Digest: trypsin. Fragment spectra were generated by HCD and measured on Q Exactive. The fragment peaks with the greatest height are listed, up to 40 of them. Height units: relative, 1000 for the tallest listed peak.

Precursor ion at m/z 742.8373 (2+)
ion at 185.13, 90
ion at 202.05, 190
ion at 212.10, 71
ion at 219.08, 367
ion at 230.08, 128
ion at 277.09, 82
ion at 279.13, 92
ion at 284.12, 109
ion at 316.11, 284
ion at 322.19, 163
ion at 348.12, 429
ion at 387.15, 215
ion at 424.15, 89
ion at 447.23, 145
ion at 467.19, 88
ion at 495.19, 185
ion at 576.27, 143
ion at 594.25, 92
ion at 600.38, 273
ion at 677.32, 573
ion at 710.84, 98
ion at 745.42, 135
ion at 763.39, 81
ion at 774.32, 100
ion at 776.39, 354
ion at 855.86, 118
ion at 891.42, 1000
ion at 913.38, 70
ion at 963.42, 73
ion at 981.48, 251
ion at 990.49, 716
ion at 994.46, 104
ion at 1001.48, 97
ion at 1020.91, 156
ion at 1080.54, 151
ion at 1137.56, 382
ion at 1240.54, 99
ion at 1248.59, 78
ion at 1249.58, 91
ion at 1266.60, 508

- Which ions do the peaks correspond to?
  b2 219.08; internal M(ox)E 277.09; b3-CH4SO 284.12; b3 348.12; internal M(ox)EF 424.15; y4 447.23; a4 467.19; b4 495.19; y5 576.27; b5 594.25; y6 677.32; prec-CH4SO++ 710.84; y7 776.39; y8 891.42; y9 990.49; y10 1137.56; y11-H2O 1248.59; y11-NH3 1249.58; y11 1266.60

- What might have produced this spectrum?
  AM(ox)EFVDVTESNAR
Match probability: 99%